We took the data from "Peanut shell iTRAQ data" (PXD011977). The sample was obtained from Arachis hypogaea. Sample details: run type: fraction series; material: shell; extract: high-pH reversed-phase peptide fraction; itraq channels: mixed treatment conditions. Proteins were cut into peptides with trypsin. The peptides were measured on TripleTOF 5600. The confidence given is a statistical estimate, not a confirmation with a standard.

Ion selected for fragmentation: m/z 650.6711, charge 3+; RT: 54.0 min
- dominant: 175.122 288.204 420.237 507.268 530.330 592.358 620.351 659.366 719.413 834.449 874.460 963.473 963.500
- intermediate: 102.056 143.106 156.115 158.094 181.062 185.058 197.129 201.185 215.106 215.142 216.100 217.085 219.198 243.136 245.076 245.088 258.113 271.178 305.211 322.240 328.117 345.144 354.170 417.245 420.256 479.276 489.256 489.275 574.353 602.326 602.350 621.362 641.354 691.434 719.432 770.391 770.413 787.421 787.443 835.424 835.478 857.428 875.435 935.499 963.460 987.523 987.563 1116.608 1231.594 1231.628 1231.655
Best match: [iTRAQ8plex]-DSLVDELSQELELR
Estimated confidence: high
Formula: C76[13C]7H140N21[15N]O31
Monoisotopic mass: 1949.0260 Da
Error: -17.7 ppm
Matched intensity: 72%
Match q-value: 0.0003
Order not fixed by the main ion series: none
Fragment assignments: 102.06 immonium E; 158.09 y1-NH3; 175.12 y1; 216.10 internal SQ; 243.14 internal EL; 245.08 internal DE; 271.18 y2-NH3; 288.20 y2; 305.21 whole tag; 417.25 y3; 420.24 b1; 479.28 a2; 489.26 b2-H2O; 507.27 b2; 530.33 y4; 592.36 a3; 602.35 b3-H2O; 620.35 b3; 641.35 y5-H2O; 659.37 y5; 719.43 b4; 770.41 y6-NH3; 787.42 y6; 834.45 b5; 857.43 y7-NH3; 874.46 y7; 935.50 a6; 963.50 b6; 987.56 y8; 1116.61 y9; 1231.63 y10